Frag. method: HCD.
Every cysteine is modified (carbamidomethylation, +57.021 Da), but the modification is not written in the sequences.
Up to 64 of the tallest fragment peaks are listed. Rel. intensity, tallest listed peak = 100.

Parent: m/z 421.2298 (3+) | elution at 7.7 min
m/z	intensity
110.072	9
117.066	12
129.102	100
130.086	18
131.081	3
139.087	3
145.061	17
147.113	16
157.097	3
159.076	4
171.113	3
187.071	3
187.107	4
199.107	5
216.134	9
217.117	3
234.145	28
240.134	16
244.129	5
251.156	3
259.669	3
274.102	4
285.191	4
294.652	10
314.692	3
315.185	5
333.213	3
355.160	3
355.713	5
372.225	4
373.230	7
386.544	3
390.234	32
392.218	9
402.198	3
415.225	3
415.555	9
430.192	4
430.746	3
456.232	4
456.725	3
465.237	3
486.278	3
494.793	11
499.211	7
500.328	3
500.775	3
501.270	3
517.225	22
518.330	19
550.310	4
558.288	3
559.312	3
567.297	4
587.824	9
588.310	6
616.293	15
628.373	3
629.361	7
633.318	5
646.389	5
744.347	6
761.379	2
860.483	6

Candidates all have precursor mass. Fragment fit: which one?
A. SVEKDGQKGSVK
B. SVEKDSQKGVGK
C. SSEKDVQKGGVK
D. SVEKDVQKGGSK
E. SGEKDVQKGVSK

It's E: SGEKDVQKGVSK. Count of matched b and y ions: 12 for A, 4 for B, 3 for C, 5 for D and 21 for E.

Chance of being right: 0.99
Assigned peaks: 117.07 = a2+, 129.10 = y1-H2O+, 130.09 = y1-NH3+, 145.06 = b2+, 147.11 = y1+, 157.10 = int(GV), 159.08 = int(GE-CO), 187.07 = int(GE), 187.11 = y4-NH3++, 216.13 = y2-H2O+, 217.12 = y2-NH3+, 234.15 = y2+, 244.13 = int(KD), 251.16 = y5-NH3++, 259.67 = y5++, 274.10 = b3+, 285.19 = int(KGV), 314.69 = y6-H2O++, 315.19 = y6-NH3++, 333.21 = y3+, 372.23 = y4-H2O+, 373.23 = y7++, 390.23 = y4+, 392.22 = y11+++, 402.20 = b4+, 415.23 = p-H2O+++, 415.56 = p-NH3+++, 430.19 = int(GEKD), 430.75 = y8++, 456.23 = b9-H2O++, 456.73 = b9-NH3++, 465.24 = b9++, 486.28 = y9-NH3++, 494.79 = y9++, 499.21 = b5-H2O+, 517.23 = b5+, 518.33 = y5+, 550.31 = y10-H2O++, 558.29 = b11++, 559.31 = y10++, 587.82 = y11++, 616.29 = b6+, 628.37 = y6-H2O+, 629.36 = y6-NH3+, 646.39 = y6+, 744.35 = b7+, 860.48 = y8+